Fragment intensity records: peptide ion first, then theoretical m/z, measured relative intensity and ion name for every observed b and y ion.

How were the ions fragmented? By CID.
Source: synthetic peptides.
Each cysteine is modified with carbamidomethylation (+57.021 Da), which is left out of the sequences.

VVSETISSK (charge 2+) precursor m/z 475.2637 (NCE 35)
199.144	24 b2
286.176	2 b3
321.177	3 y3
376.195	2 y7²⁺
415.219	1 b4
434.261	2 y4
535.309	4 y5
664.351	4 y6
751.383	100 y7
850.452	2 y8

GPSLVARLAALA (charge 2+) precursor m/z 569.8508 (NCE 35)
203.139	8 y2
242.114	3 b3
274.176	10 y3
341.206	2 b7²⁺
343.221	1 y7²⁺
345.213	2 y4
355.198	3 b4
397.748	3 b8²⁺
433.266	7 b9²⁺
449.298	1 y9²⁺
454.266	17 b5
458.297	3 y5
468.785	72 b10²⁺
492.814	2 y10²⁺
525.303	100 b6
541.340	44 y11²⁺
614.398	6 y6
681.404	5 b7
685.436	22 y7
784.504	6 y8
794.488	6 b8
865.525	46 b9
936.562	53 b10

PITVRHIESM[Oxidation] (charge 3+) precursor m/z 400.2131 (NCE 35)
166.053	22 y1
211.144	11 b2
253.085	28 y2
312.192	3 b3
316.639	4 y5²⁺
352.714	20 b6²⁺
382.128	18 y3
394.690	54 y6²⁺
409.256	12 b7²⁺
473.777	100 b8²⁺
494.748	23 y8²⁺
495.212	18 y4
517.293	85 b9²⁺
551.290	8 y9²⁺
567.361	1 b5
704.420	5 b6

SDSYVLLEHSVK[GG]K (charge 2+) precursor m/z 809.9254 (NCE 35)
290.098	5 b3
389.251	31 y2
453.162	10 b4
477.772	2 y7²⁺
488.319	12 y3
534.314	27 y8²⁺
552.230	16 b5
566.269	13 b10²⁺
575.351	39 y4
583.848	16 y9²⁺
615.804	1 b11²⁺
665.314	28 b6
708.896	100 y11²⁺
712.410	68 y5
736.873	12 b12²⁺
766.409	4 y12²⁺
778.398	12 b7
841.453	60 y6
907.441	10 b8
954.537	80 y7
1044.500	22 b9
1067.621	87 y8
1131.532	12 b10
1166.689	19 y9
1230.600	17 b11
1329.753	1 y10
1472.738	23 b12

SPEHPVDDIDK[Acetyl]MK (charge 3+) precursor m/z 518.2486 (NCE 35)
147.113	2 y1
185.092	6 b2
224.633	4 y3²⁺
226.100	3 b4²⁺
278.153	4 y2
282.147	2 y4²⁺
314.135	4 b3
324.161	15 b6²⁺
338.689	10 y5²⁺
381.674	23 b7²⁺
396.202	13 y6²⁺
439.188	41 b8²⁺
448.259	20 y3
451.194	14 b4
453.715	9 y7²⁺
495.730	36 b9²⁺
503.250	20 y8²⁺
548.246	6 b5
551.776	34 y9²⁺
553.243	8 b10²⁺
563.286	100 y4
620.306	12 y10²⁺
638.296	11 b11²⁺
647.315	15 b6
676.370	24 y5
684.827	38 y11²⁺
703.816	21 b12²⁺
733.353	48 y12²⁺
762.342	10 b7
791.397	19 y6
877.369	30 b8
906.424	33 y7
990.453	1 b9
1102.545	4 y9

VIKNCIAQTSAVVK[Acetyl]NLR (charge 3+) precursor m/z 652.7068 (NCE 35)
213.160	8 b2
288.203	4 y2
336.214	6 y5²⁺
341.255	2 b3
385.748	12 y6²⁺
402.246	27 y3
421.266	2 y7²⁺
455.298	3 b4
464.258	5 b8²⁺
464.782	3 y8²⁺
514.781	5 b9²⁺
515.306	7 y9²⁺
558.298	10 b10²⁺
572.352	34 y4
579.336	24 y10²⁺
593.816	21 b11²⁺
614.854	5 y11²⁺
615.328	5 b5
643.350	44 b12²⁺
671.420	37 y5
692.884	10 b13²⁺
728.412	23 b6
751.411	1 y13²⁺
770.488	43 y6
777.937	22 b14²⁺
799.449	8 b7
808.433	4 y14²⁺
834.959	5 b15²⁺
841.525	19 y7
872.480	100 y15²⁺
891.501	16 b16²⁺
927.508	5 b8
928.557	14 y8
929.022	9 y16²⁺
1028.556	3 b9
1029.605	7 y9
1157.664	3 y10
1186.625	3 b11

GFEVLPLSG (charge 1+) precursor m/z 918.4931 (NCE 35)
334.140	3 b3
373.208	36 y4
433.208	8 b4
486.292	7 y5
546.292	40 b5
585.361	2 y6
643.345	2 b6
714.403	2 y7
756.429	26 b7
843.461	100 b8
861.472	1 y8